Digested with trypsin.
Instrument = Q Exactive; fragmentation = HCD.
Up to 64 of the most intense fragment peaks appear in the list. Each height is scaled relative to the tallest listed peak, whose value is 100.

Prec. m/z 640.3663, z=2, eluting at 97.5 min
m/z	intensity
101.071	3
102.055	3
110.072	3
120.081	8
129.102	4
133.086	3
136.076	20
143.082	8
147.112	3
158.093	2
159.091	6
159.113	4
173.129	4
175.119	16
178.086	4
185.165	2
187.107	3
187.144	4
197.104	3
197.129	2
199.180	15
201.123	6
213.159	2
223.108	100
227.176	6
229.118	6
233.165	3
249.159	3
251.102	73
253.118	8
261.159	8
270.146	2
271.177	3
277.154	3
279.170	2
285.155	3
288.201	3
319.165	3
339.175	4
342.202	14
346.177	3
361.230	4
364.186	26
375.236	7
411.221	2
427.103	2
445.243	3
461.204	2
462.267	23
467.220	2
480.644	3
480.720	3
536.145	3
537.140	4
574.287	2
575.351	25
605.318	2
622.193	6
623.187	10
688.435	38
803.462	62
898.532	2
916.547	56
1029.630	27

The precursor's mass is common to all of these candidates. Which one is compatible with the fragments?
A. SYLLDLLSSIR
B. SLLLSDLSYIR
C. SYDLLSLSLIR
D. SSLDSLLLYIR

SYLLDLLSSIR, option A. Compare the matched b and y ions: 11 for A, 3 for B, 5 for C and 2 for D.

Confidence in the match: very strong, 99%
Fragment annotation: immonium Y (136.076), y(1)-NH3 (158.093), int(LS-CO) (173.129), y(1) (175.119), int(LL-CO) (199.180), int(LS) (201.123), a(2) (223.108), int(LL) (227.176), int(LD) (229.118), int(YL-CO) (249.159), b(2) (251.102), y(2)-NH3 (271.177), int(YL) (277.154), y(5)-H2O^2+ (279.170), y(2) (288.201), int(LLD) (342.202), b(3)-H2O (346.177), b(3) (364.186), y(3) (375.236), y(4)-NH3 (445.243), y(4) (462.267), b(5)-H2O (574.287), y(5) (575.351), y(6) (688.435), y(7) (803.462), y(8)-H2O (898.532), y(8) (916.547), y(9) (1029.630)